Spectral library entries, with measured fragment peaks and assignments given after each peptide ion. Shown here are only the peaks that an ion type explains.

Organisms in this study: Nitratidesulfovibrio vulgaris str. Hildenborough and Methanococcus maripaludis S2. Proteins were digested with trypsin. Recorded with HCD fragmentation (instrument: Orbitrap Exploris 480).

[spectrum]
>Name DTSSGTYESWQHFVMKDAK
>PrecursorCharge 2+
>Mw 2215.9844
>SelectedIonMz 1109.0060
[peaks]
• 110.072,7 H immonium
• 129.103,29 y1-H2O
• 130.087,5 y1-NH3
• 136.076,6 Y immonium
• 147.113,14 y1
• 189.089,6 a2
• 217.083,9 b2
• 218.151,36 y2
• 286.106,15 b3-H2O
• 333.179,36 y3
• 373.137,7 b4-H2O
• 430.159,6 b5-H2O
• 461.275,24 y4
• 531.205,14 b6-H2O
• 549.219,12 b6
• 592.315,39 y5
• 688.843,7 y11^2
• 691.383,24 y6
• 694.267,13 b7-H2O
• 712.281,9 b7
• 823.320,9 b8-H2O
• 838.454,30 y7
• 841.328,10 b8
• 885.425,12 y14^2
• 910.351,5 b9-H2O
• 913.929,12 y15^2
• 914.437,17 y15^2 iso1
• 957.460,20 y16^2
• 975.510,35 y8
• 991.435,8 b17-H2O^2
• 1000.432,22 b17^2
• 1035.961,15 b18^2
• 1036.461,22 b18^2 iso1
• 1042.987,8 y18-NH3^2
• 1051.481,21 y18^2
• 1086.541,11 y9-NH3
• 1100.010,56 precursor-H2O^2
• 1100.503,100 precursor-NH3^2
• 1103.571,15 y9
• 1289.649,13 y10
• 1376.684,30 y11
• 1505.738,18 y12
• 1526.628,8 b13
• 1625.693,13 b14
• 1668.802,8 y13
• 1669.799,10 y13 iso1
• 1756.737,6 b15
Assignment confidence: 99%

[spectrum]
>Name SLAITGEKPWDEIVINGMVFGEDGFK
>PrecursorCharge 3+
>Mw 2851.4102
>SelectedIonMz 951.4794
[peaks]
• 120.081,9 F immonium
• 129.103,36 y1-H2O
• 130.087,6 y1-NH3
• 147.113,13 y1
• 157.134,10 internal LA-CO
• 159.092,6 W immonium
• 172.073,7 internal NG
• 173.129,42 a2
• 185.129,6 internal LA
• 185.165,16 internal IV-CO
• 201.124,47 b2
• 213.161,10 internal IV
• 215.140,6 internal IT
• 228.134,9 internal IN
• 272.161,82 b3
• 285.158,12 internal ING
• 303.113,13 internal NGM
• 351.203,25 y3
• 357.251,15 a4
• 385.245,25 b4
• 399.169,9 internal PWD
• 402.181,7 internal NGMV
• 416.214,11 internal TGEK
• 466.231,24 y4
• 468.282,8 b5-H2O
• 486.293,19 b5
• 528.207,11 internal PWDE
• 595.273,11 y5
• 599.812,7 b11^2
• 641.299,6 internal PWDEI
• 652.294,67 y6
• 655.334,9 b12-H2O^2
• 655.825,9 b12-NH3^2
• 664.333,52 b12^2
• 664.833,69 b12^2 iso1
• 672.362,13 b7
• 712.367,6 b13-NH3^2
• 720.874,23 b13^2
• 740.363,9 internal PWDEIV
• 770.403,20 b14^2
• 799.364,100 y7
• 898.434,68 y8
• 912.486,23 b17^2
• 912.982,37 b17^2 iso1
• 1029.479,30 y9
• 1086.495,78 y10
• 1155.568,18 y20^2
• 1183.509,18 y11-NH3
• 1198.607,11 b11
• 1200.541,86 y11
• 1296.606,16 y12-NH3
• 1313.621,49 y12
• 1327.656,80 b12
• 1440.748,31 b13
• 1441.740,35 b13 iso1
• 1539.812,19 b14
• 1540.815,25 b14 iso1
Assignment confidence: 99%

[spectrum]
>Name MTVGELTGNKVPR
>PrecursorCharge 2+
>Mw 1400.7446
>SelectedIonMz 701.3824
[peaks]
• 104.053,16 M immonium
• 173.129,8 internal TV-CO
• 175.119,17 y1
• 187.071,6 internal GE
• 201.124,12 internal TV
• 205.101,23 a2
• 215.085,28 b2-H2O
• 215.140,5 internal LT
• 233.096,29 b2
• 240.135,8 internal TVG-H2O
• 255.146,5 y2-NH3
• 258.145,8 internal TVG
• 272.172,40 y2
• 286.140,8 internal VGE
• 300.154,4 internal GEL
• 314.153,19 b3-H2O
• 371.240,16 y3
• 389.187,8 b4
• 442.769,10 y8^2
• 490.233,5 a5
• 500.215,8 b5-H2O
• 507.292,13 y9^2
• 518.227,9 b5
• 526.796,5 y10-H2O^2
• 535.804,45 y10^2
• 576.327,5 y11-H2O^2
• 585.337,80 y11^2
• 635.861,34 y12^2
• 670.402,38 y6
• 692.378,34 precursor-H2O^2
• 692.871,21 precursor-NH3^2
• 714.358,7 b7-H2O
• 771.450,76 y7
• 884.534,54 y8
• 1013.582,28 y9
• 1052.591,6 y10-H2O
• 1070.598,100 y10
• 1130.591,14 b11
• 1169.665,42 y11
• 1270.715,9 y12
Assignment confidence: 99%

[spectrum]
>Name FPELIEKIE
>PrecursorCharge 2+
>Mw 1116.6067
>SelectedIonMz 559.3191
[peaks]
• 102.055,57 E immonium
• 120.081,100 F immonium
• 148.061,12 y1
• 217.134,20 a2
• 243.133,11 y2-H2O
• 245.128,16 b2
• 261.145,13 y2
• 340.188,17 internal PEL
• 356.218,7 internal ELI
• 371.227,10 y3-H2O
• 374.174,14 b3
• 389.240,13 y3
• 476.772,9 b8-H2O^2
• 485.778,75 b8^2
• 487.259,9 b4
• 518.285,18 y4
• 582.315,9 internal PELIE
• 631.367,20 y5
• 729.385,10 b6
• 857.473,10 b7
• 873.496,20 y7
• 970.548,12 b8
Assignment confidence: 90%

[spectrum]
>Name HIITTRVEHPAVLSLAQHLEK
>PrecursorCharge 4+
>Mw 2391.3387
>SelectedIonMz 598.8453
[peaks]
• 101.071,4 Q immonium
• 110.072,53 H immonium
• 129.103,16 y1-H2O
• 130.087,6 y1-NH3
• 141.103,5 internal PA-CO
• 147.114,9 y1
• 169.098,12 internal PA
• 173.129,11 internal LS-CO
• 201.124,7 internal LS
• 223.156,29 a2
• 251.151,30 b2
• 268.167,9 internal PAV
• 276.156,6 y2
• 363.205,11 y6^2
• 381.251,7 internal PAVL
• 389.244,8 y3
• 395.558,9 b10^3
• 419.237,67 b11^3
• 419.746,6 y7^2
• 452.260,31 b12^3
• 463.262,8 y8^2
• 475.776,10 b8^2
• 489.956,5 b13^3
• 490.292,6 b13^3 iso1
• 518.966,7 b14^3
• 519.300,9 b14^3 iso1
• 526.304,15 y4
• 544.306,100 b9^2
• 592.833,7 b10^2
• 593.333,7 b10^2 iso1
• 628.352,49 b11^2
• 636.350,4 y5-H2O
• 637.338,8 y5-NH3
• 653.384,5 y12^2
• 654.361,13 y5
• 677.886,36 b12^2
• 714.747,5 y19^3
• 715.078,10 y19^3 iso1
• 725.397,42 y6
• 734.429,8 b13^2
• 768.939,16 b14-H2O^2
• 769.440,17 b14-H2O^2 iso1
• 777.946,6 b14^2
• 778.448,9 b14^2 iso1
• 838.483,24 y7
• 925.515,50 y8
• 950.546,16 b8
• 1038.599,23 y9
• 1087.606,10 b9
• 1137.667,12 y10
Assignment confidence: 99%

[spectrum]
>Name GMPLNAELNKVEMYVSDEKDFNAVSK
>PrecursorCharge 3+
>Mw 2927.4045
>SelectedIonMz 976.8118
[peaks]
• 104.053,11 M immonium
• 129.102,64 y1-H2O
• 130.087,14 y1-NH3
• 136.076,38 Y immonium
• 147.113,33 y1
• 161.075,48 a2
• 189.070,23 b2
• 216.135,18 y2-H2O
• 234.145,100 y2
• 286.122,40 b3
• 325.188,60 internal PLN
• 333.214,20 y3
• 371.214,11 a4
• 396.224,25 internal PLNA
• 399.208,13 b4
• 404.251,19 y4
• 510.264,11 y9-H2O^2
• 518.294,15 y5
• 519.268,15 y9^2
• 525.266,28 internal PLNAE
• 584.280,11 b6
• 620.302,39 y11^2
• 638.352,20 internal PLNAEL
• 665.363,32 y6
• 669.835,11 y12^2
• 780.392,42 y7
• 914.130,86 y24^3
• 1037.528,33 y9
• 1052.021,19 y18^2
• 1052.514,40 y18^2 iso1
• 1152.560,30 y10
• 1164.572,15 y20-NH3^2
• 1173.083,18 y20^2
• 1208.586,28 y21^2
• 1209.090,64 y21^2 iso1
• 1239.595,99 y11
• 1257.104,15 y22-NH3^2
• 1257.609,27 y22-NH3^2 iso1
• 1296.662,11 b12
• 1338.657,33 y12
• 1370.693,16 y24^2
• 1501.737,24 y13
Assignment confidence: 99%